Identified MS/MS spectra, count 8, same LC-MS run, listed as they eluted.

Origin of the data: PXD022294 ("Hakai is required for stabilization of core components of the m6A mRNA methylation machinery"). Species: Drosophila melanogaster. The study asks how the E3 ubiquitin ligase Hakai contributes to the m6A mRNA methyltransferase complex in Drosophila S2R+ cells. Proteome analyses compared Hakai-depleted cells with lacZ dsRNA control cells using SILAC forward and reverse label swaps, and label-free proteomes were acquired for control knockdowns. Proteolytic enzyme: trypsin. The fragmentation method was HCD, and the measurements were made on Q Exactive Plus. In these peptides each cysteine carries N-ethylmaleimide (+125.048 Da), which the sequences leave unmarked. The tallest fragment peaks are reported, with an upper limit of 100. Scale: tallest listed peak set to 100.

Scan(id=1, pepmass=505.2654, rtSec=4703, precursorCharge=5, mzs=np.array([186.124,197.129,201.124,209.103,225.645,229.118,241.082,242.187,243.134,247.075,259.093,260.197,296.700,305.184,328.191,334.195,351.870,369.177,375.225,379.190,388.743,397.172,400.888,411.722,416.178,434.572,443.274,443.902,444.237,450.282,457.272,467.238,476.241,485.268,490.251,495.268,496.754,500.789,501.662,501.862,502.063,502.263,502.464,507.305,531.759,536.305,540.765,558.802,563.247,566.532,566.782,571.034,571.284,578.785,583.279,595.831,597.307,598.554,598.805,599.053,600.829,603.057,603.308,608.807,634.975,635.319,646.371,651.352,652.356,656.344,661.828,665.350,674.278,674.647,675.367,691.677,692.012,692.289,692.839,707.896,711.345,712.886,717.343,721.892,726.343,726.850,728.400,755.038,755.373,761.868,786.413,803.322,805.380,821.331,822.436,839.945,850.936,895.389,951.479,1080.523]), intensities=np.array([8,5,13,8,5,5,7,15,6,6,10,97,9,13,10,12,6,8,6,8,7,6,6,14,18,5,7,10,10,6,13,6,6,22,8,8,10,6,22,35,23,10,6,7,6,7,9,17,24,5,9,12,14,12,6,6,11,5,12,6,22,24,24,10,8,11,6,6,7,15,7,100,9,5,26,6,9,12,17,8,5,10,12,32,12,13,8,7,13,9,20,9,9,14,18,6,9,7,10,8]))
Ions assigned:
m/z 186.12: int GK
m/z 201.12: int DL-CO
m/z 209.10: int AH
m/z 225.65: b(4)^2
m/z 229.12: int DL
m/z 241.08: int EE-H2O
m/z 242.19: b(2)
m/z 243.13: int EI
m/z 259.09: int EE
m/z 260.20: y(2)
m/z 305.18: b(9)^3
m/z 334.20: b(10)^3
m/z 375.23: y(3)
m/z 388.74: b(8)^2
m/z 400.89: b(12)^3
m/z 411.72: y(7)^2
m/z 416.18: int GKDD
m/z 443.90: b(13)^3
m/z 444.24: b(13)^3 isotope
m/z 450.28: b(4)
m/z 457.27: b(9)^2
m/z 467.24: y(8)-H2O^2
m/z 476.24: y(8)^2
m/z 490.25: y(4)
m/z 500.79: b(10)^2
m/z 501.66: p-H2O^5
m/z 501.86: p-NH3^5
m/z 502.06: p-NH3^5 isotope
m/z 502.26: p-NH3^5 2nd isotope
m/z 502.46: p-NH3^5 3rd isotope
m/z 507.31: b(5)
m/z 531.76: y(9)-H2O^2
m/z 536.31: b(11)^2
m/z 540.77: y(9)^2
m/z 597.31: y(10)^2
m/z 600.83: b(12)^2
m/z 634.98: y(17)^3
m/z 656.34: b(13)-H2O^2
m/z 661.83: y(11)^2
m/z 665.35: b(13)^2
m/z 675.37: y(6)
m/z 691.68: y(19)^3
m/z 692.01: y(19)^3 isotope
m/z 712.89: b(14)-H2O^2
m/z 717.34: y(12)-H2O^2
m/z 721.89: b(14)^2
m/z 726.34: y(12)^2
m/z 726.85: y(12)^2 isotope
m/z 755.04: b(21)^3
m/z 755.37: b(21)^3 isotope
m/z 761.87: y(13)^2
m/z 786.41: b(15)^2
m/z 805.38: y(14)^2
m/z 822.44: y(7)
m/z 850.94: b(16)^2
m/z 951.48: y(8)
m/z 1080.52: y(9)
Suggested sequence: LKAHGIGVHSAEEIEEFGKDDLK
Probability correct: 99%
Not ruled out: none close
Modified residues: none
Calculated monoisotopic mass: 2521.2813 Da
Matched intensity: 66%
Precursor neutral mass: 2521.291 Da

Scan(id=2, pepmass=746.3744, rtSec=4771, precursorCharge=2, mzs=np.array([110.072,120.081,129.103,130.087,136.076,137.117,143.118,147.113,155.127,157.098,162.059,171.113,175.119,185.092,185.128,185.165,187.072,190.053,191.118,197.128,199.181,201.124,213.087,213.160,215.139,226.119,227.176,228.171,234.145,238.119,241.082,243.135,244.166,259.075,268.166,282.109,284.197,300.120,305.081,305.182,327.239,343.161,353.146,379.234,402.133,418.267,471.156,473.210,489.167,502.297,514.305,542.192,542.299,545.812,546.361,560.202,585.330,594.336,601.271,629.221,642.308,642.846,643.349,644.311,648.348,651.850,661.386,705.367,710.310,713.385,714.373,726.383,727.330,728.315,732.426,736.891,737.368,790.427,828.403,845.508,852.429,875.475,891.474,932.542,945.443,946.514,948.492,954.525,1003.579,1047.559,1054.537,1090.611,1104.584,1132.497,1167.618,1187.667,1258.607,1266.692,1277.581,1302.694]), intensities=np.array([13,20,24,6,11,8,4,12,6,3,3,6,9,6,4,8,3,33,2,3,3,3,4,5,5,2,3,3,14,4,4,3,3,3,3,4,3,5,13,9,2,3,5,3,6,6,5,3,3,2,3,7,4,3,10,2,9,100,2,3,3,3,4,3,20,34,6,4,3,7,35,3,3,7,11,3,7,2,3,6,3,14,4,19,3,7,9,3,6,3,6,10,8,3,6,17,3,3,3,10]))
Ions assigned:
m/z 129.10: y(1)-H2O
m/z 130.09: y(1)-NH3
m/z 147.11: y(1)
m/z 157.10: int PS-CO
m/z 162.06: a(1)
m/z 185.09: int PS
m/z 185.13: int LA
m/z 187.07: int AD
m/z 190.05: b(1)
m/z 201.12: int SL
m/z 213.09: int DP
m/z 234.15: y(2)
m/z 241.08: b(2)-CH4SO
m/z 282.11: int DPS-H2O
m/z 300.12: int DPS
m/z 305.08: b(2)
m/z 305.18: y(3)
m/z 343.16: int PSAS
m/z 402.13: b(3)
m/z 418.27: y(4)
m/z 471.16: b(4)-H2O
m/z 489.17: b(4)
m/z 502.30: y(10)^2
m/z 542.19: b(5)-H2O
m/z 545.81: y(11)^2
m/z 546.36: y(5)
m/z 560.20: b(5)
m/z 585.33: y(12)-H2O^2
m/z 594.34: y(12)^2
m/z 629.22: b(6)-H2O
m/z 642.85: y(13)-H2O^2
m/z 643.35: y(13)-H2O^2 isotope
m/z 651.85: y(13)^2
m/z 661.39: y(6)
m/z 714.37: p-CH4SO^2
m/z 732.43: y(7)
m/z 737.37: p-H2O^2
m/z 845.51: y(8)
m/z 932.54: y(9)
m/z 1003.58: y(10)
m/z 1090.61: y(11)
m/z 1187.67: y(12)
m/z 1258.61: b(12)
m/z 1302.69: y(13)
Suggested sequence: [Acetyl]-M[Oxidation]DPSASLADKLASK
Probability correct: 99%
Not ruled out: none close
Modified residues: acetylation on the N-terminus and oxidation on M1
Calculated monoisotopic mass: 1490.7287 Da
Matched intensity: 63%
Precursor neutral mass: 1490.734 Da

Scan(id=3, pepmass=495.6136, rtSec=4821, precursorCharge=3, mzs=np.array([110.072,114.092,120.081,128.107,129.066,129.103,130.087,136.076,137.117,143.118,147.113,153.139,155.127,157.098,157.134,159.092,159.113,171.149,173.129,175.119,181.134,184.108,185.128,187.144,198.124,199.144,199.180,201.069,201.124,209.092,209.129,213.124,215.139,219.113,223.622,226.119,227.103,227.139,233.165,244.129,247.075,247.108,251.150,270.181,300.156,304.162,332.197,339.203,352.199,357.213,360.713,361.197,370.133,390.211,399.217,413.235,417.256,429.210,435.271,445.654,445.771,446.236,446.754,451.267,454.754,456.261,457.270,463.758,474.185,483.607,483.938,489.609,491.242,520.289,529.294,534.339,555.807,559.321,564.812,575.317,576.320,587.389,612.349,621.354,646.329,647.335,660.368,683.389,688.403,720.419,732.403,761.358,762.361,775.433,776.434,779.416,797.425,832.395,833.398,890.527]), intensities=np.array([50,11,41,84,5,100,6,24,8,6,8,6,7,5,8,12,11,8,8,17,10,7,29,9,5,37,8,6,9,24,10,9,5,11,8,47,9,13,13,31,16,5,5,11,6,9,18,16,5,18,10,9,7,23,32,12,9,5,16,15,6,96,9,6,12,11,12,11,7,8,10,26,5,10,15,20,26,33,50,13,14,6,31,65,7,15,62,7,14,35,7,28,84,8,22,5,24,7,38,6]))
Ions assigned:
m/z 110.07: imm. H
m/z 120.08: imm. F
m/z 157.13: int LA-CO
m/z 175.12: y(1)
m/z 185.13: int LA
m/z 187.14: int TL-CO
m/z 215.14: int TL
m/z 219.11: int AF
m/z 223.62: y(4)^2
m/z 226.12: b(2)-H2O
m/z 227.10: b(2)-NH3
m/z 244.13: b(2)
m/z 251.15: int LH
m/z 332.20: int LAF
m/z 339.20: b(3)-H2O
m/z 352.20: int LHT
m/z 357.21: b(3)
m/z 390.21: y(7)-H2O^2
m/z 399.22: y(7)^2
m/z 413.24: b(7)^2
m/z 429.21: y(4)-NH3
m/z 446.24: y(4)
m/z 446.75: y(8)-H2O^2
m/z 454.75: b(8)-H2O^2
m/z 457.27: y(12)^3
m/z 463.76: b(8)^2
m/z 489.61: p-H2O^3
m/z 520.29: y(9)-H2O^2
m/z 529.29: y(9)^2
m/z 555.81: y(10)-H2O^2
m/z 559.32: y(5)
m/z 564.81: y(10)^2
m/z 575.32: b(5)
m/z 612.35: b(11)^2
m/z 621.35: y(11)^2
m/z 660.37: y(6)
m/z 688.40: b(6)
m/z 779.42: y(7)-H2O
m/z 797.43: y(7)
Suggested sequence: DKLAFLHTLPSSR
Probability correct: 99%
Not ruled out: none close
Modified residues: none
Calculated monoisotopic mass: 1483.8147 Da
Matched intensity: 50%
Precursor neutral mass: 1483.819 Da

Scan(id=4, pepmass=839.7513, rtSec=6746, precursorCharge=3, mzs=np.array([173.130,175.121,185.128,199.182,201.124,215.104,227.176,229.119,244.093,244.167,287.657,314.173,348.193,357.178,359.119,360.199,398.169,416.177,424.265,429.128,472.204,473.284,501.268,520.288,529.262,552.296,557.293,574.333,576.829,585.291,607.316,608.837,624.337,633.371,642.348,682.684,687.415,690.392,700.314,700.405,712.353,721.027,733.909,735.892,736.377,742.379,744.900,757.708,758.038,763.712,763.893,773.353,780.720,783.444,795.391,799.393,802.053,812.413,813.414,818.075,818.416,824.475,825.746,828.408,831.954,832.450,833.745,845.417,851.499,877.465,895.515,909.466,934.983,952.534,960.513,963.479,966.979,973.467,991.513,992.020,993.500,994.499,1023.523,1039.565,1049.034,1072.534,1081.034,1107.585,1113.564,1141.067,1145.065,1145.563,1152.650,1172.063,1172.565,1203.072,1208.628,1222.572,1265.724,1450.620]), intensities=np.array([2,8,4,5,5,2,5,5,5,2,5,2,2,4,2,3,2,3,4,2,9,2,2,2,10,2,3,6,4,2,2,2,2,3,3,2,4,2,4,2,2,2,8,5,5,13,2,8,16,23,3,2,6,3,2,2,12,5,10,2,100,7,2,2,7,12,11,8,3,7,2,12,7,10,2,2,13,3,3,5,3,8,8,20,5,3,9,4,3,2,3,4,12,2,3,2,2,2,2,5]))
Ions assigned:
m/z 175.12: y(1)
m/z 201.12: a(2)
m/z 229.12: b(2)
m/z 287.66: y(4)^2
m/z 357.18: b(3)
m/z 359.12: int DQD
m/z 472.20: b(4)
m/z 552.30: y(9)^2
m/z 557.29: a(5)
m/z 585.29: b(5)
m/z 608.84: y(10)^2
m/z 700.31: b(6)
m/z 721.03: y(17)^3
m/z 763.71: y(18)^3
m/z 763.89: y(12)^2
m/z 773.35: y(6)-NH3
m/z 802.05: y(19)^3
m/z 813.41: y(13)-CH4SO^2
m/z 818.42: p-CH4SO^3
m/z 828.41: b(7)
m/z 833.75: p-H2O^3
m/z 845.42: y(13)^2
m/z 877.47: y(14)-CH4SO^2
m/z 909.47: y(14)^2
m/z 934.98: y(15)-CH4SO^2
m/z 966.98: y(15)^2
m/z 973.47: b(8)-H2O
m/z 1023.52: y(16)^2
m/z 1049.03: y(17)-CH4SO^2
m/z 1081.03: y(17)^2
m/z 1145.07: y(18)^2
m/z 1145.56: y(18)^2 isotope
m/z 1172.06: b(19)^2
m/z 1172.57: b(19)^2 isotope
Suggested sequence: LDQDLDKYM[Oxidation]YLISLSERNER
Probability correct: 99%
Not ruled out: none close
Modified residues: oxidation on M9
Calculated monoisotopic mass: 2516.2217 Da
Matched intensity: 51%
Precursor neutral mass: 2516.232 Da

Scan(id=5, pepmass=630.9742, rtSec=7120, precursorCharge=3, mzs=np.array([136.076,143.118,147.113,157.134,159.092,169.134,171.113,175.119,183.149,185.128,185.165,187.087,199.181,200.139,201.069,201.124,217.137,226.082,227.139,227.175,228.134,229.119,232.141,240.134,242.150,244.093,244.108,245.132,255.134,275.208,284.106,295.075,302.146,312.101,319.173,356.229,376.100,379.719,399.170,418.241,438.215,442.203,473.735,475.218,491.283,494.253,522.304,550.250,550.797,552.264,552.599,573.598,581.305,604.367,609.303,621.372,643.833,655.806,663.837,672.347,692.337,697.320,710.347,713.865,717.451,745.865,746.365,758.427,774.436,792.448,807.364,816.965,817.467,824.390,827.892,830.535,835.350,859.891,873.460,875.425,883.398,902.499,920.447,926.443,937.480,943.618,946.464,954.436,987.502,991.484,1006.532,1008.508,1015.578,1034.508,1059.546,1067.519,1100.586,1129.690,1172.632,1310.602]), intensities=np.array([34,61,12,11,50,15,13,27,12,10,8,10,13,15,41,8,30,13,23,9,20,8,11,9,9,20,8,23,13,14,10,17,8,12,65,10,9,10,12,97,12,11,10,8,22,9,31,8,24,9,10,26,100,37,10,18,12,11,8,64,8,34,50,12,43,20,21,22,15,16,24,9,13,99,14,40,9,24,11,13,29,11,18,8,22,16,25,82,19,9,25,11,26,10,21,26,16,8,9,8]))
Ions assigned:
m/z 136.08: imm. Y
m/z 159.09: imm. W
m/z 175.12: y(1)
m/z 232.14: y(2)
m/z 302.15: y(3)-NH3
m/z 319.17: y(3)
m/z 418.24: y(4)
m/z 442.20: b(6)^2
m/z 550.25: b(4)
m/z 581.31: y(5)
m/z 655.81: b(10)^2
m/z 692.34: y(6)-H2O
m/z 697.32: b(5)
m/z 710.35: y(6)
m/z 807.36: y(7)-NH3
m/z 824.39: y(7)
m/z 883.40: b(6)
m/z 920.45: y(8)-NH3
m/z 926.44: a(7)
m/z 937.48: y(8)
m/z 954.44: b(7)
m/z 991.48: y(9)-NH3
m/z 1008.51: y(9)
m/z 1067.52: b(8)
m/z 1310.60: b(10)
Suggested sequence: KYEEFWALNEYVSGR
Probability correct: 99%
Not ruled out: none close
Modified residues: none
Calculated monoisotopic mass: 1889.8948 Da
Matched intensity: 40%
Precursor neutral mass: 1889.901 Da
Likely interfering peptide: GAKVEFQDALLLLSEKK [z=3] - y(1) 147.11, y(2) 275.21, b(4) 356.23, y(4) 491.28, y(5) 604.37, y(6) 717.45, y(7) 830.54, b(8) 875.43, y(8) 943.62, b(9) 946.46, b(10) 1059.55, y(10) 1129.69, b(11) 1172.63

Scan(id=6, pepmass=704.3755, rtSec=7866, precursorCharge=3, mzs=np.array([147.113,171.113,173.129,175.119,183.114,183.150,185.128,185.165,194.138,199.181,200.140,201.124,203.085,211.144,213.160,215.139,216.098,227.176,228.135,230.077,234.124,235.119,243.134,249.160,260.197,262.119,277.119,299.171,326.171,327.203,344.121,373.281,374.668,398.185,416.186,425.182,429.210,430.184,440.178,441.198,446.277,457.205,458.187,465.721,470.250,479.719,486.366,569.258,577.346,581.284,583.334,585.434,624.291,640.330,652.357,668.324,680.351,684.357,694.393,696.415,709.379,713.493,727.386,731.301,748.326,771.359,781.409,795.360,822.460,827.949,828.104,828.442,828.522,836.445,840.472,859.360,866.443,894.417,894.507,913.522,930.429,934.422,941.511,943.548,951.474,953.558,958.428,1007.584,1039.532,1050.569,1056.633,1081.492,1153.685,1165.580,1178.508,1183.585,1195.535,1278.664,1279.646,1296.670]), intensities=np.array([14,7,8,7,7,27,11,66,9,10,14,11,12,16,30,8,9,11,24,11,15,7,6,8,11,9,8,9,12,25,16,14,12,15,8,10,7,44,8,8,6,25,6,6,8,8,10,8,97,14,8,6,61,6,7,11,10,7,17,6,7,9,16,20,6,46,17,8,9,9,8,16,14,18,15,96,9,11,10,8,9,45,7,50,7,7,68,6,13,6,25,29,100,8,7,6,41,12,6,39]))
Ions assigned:
m/z 147.11: y(1)
m/z 260.20: y(2)
m/z 299.17: int AQV
m/z 326.17: int PLD
m/z 373.28: y(3)
m/z 430.18: b(7)^2
m/z 441.20: int PLDD
m/z 458.19: int DDQV
m/z 479.72: b(8)^2
m/z 486.37: y(4)
m/z 569.26: int PLDDQ
m/z 577.35: y(10)^2
m/z 581.28: int PHFAQ
m/z 585.43: y(5)
m/z 668.32: int PLDDQV
m/z 680.35: int PHFAQV
m/z 713.49: y(6)
m/z 731.30: b(6)
m/z 795.36: b(7)-CH4SO
m/z 828.52: y(7)
m/z 859.36: b(7)
m/z 930.43: a(8)
m/z 943.55: y(8)
m/z 958.43: b(8)
m/z 1056.63: y(9)
m/z 1153.69: y(10)
Suggested sequence: MM[Oxidation]PHFAQVPLDDQVILLK
Probability correct: 85%
Not ruled out: M[Oxidation]MPHFAQVPLDDQVILLK, probability 15%
Modified residues: oxidation on M2
Calculated monoisotopic mass: 2110.0955 Da
Matched intensity: 39%
Precursor neutral mass: 2110.105 Da

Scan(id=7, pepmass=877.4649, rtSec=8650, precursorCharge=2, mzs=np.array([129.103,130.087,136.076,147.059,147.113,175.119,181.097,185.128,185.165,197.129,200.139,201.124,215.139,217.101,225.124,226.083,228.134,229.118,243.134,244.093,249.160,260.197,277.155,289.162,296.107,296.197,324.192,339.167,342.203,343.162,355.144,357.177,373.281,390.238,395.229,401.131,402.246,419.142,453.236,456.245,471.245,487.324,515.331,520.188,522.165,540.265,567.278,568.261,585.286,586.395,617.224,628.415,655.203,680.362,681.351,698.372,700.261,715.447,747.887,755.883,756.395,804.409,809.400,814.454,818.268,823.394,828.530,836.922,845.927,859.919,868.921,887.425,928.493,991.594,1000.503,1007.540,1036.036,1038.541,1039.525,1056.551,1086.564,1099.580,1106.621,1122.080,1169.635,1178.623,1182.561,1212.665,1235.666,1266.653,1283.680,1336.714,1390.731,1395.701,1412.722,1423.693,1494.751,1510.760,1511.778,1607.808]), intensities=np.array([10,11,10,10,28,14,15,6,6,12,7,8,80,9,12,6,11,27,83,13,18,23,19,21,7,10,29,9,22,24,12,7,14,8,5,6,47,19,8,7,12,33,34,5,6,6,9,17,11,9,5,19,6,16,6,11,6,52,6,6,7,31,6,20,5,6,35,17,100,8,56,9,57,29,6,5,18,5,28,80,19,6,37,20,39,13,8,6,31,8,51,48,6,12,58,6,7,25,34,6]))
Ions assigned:
m/z 129.10: y(1)-H2O
m/z 130.09: y(1)-NH3
m/z 147.11: y(1)
m/z 200.14: int NL-CO
m/z 201.12: int VE-CO
m/z 215.14: a(2)
m/z 225.12: b(2)-H2O
m/z 226.08: int EN-H2O
m/z 228.13: int NL
m/z 229.12: int VE
m/z 243.13: b(2)
m/z 244.09: int EN
m/z 260.20: y(2)
m/z 324.19: b(3)-H2O
m/z 339.17: int ENL-H2O
m/z 342.20: b(3)
m/z 343.16: int VEN
m/z 357.18: int ENL
m/z 373.28: y(3)
m/z 453.24: b(4)-H2O
m/z 456.25: int IVEN
m/z 471.25: b(4)
m/z 487.32: y(4)
m/z 567.28: b(5)-H2O
m/z 568.26: b(5)-NH3
m/z 585.29: b(5)
m/z 586.40: y(5)
m/z 680.36: b(6)-H2O
m/z 681.35: b(6)-NH3
m/z 698.37: b(6)
m/z 747.89: y(12)-NH3^2
m/z 756.40: y(12)^2
m/z 809.40: b(7)-NH3
m/z 814.45: y(6)
m/z 928.49: y(7)
m/z 1039.53: y(8)-NH3
m/z 1056.55: y(8)
m/z 1169.64: y(9)
m/z 1266.65: y(10)-NH3
m/z 1283.68: y(10)
m/z 1395.70: y(11)-NH3
m/z 1412.72: y(11)
m/z 1511.78: y(12)
m/z 1607.81: b(13)
Suggested sequence: EIVENLQNCVNLLK
Probability correct: 99%
Not ruled out: none close
Modified residues: only the fixed ones
Calculated monoisotopic mass: 1752.9080 Da
Matched intensity: 50%
Precursor neutral mass: 1752.915 Da

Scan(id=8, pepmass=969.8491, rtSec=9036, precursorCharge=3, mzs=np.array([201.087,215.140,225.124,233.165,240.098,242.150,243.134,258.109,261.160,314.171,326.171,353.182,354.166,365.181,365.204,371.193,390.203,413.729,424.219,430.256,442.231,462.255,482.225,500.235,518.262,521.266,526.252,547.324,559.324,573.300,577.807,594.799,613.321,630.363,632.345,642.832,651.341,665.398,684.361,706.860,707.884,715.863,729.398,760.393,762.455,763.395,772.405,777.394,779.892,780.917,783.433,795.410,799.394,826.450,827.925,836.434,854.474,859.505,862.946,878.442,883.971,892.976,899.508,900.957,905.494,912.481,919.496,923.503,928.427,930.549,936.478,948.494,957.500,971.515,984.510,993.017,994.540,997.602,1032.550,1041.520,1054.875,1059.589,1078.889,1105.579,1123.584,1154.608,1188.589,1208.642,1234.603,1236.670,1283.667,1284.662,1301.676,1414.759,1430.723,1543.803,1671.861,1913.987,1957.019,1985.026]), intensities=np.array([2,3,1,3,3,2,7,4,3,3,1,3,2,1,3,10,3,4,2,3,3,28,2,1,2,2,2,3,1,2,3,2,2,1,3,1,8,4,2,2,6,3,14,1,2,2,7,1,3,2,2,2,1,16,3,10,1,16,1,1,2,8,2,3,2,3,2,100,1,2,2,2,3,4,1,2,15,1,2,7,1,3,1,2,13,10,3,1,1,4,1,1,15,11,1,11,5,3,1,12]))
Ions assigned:
m/z 201.09: int EA
m/z 215.14: b(2)
m/z 225.12: int LE-H2O
m/z 233.17: int LF-CO
m/z 240.10: int EQ-H2O
m/z 242.15: int QL
m/z 243.13: int LE
m/z 258.11: int EQ
m/z 261.16: int LF
m/z 314.17: int LEA
m/z 353.18: int LEQ-H2O
m/z 365.20: y(7)^2
m/z 371.19: int LEQ
m/z 390.20: int ELF
m/z 413.73: y(8)^2
m/z 430.26: y(9)-CH4SO^2
m/z 442.23: int QLEA
m/z 462.26: y(9)^2
m/z 500.24: int EQLE
m/z 518.26: y(5)-NH3
m/z 521.27: b(9)^2
m/z 559.32: int PPPPGL
m/z 573.30: b(5)
m/z 577.81: b(10)^2
m/z 632.35: y(6)
m/z 642.83: b(11)-NH3^2
m/z 651.34: b(11)^2
m/z 665.40: y(7)-CH4SO
m/z 707.88: b(12)^2
m/z 729.40: y(7)
m/z 762.46: y(8)-CH4SO
m/z 763.40: b(13)-H2O^2
m/z 772.41: b(13)^2
m/z 783.43: b(7)
m/z 795.41: y(15)-NH3^2
m/z 826.45: y(8)
m/z 827.93: b(14)-NH3^2
m/z 836.43: b(14)^2
m/z 859.51: y(9)-CH4SO
m/z 883.97: b(15)-H2O^2
m/z 892.98: b(15)^2
m/z 912.48: b(8)
m/z 923.50: y(9)
m/z 948.49: b(16)-H2O^2
m/z 957.50: b(16)^2
m/z 984.51: b(17)-NH3^2
m/z 993.02: b(17)^2
m/z 994.54: y(10)
m/z 1041.52: b(9)
m/z 1059.59: y(11)-CH4SO
m/z 1105.58: y(11)-H2O
m/z 1123.58: y(11)
m/z 1154.61: b(10)
m/z 1236.67: y(12)
m/z 1283.67: b(11)-H2O
m/z 1284.66: b(11)-H2O isotope
m/z 1301.68: b(11)
m/z 1414.76: b(12)
m/z 1543.80: b(13)
m/z 1671.86: b(14)
m/z 1913.99: b(16)
m/z 1957.02: a(17)
m/z 1985.03: b(17)
Suggested sequence: ITSDRPLEELFLEQLEAPPPPGLAM[Oxidation]K
Probability correct: 99%
Not ruled out: none close
Modified residues: oxidation on M25
Calculated monoisotopic mass: 2906.5099 Da
Matched intensity: 86%
Precursor neutral mass: 2906.525 Da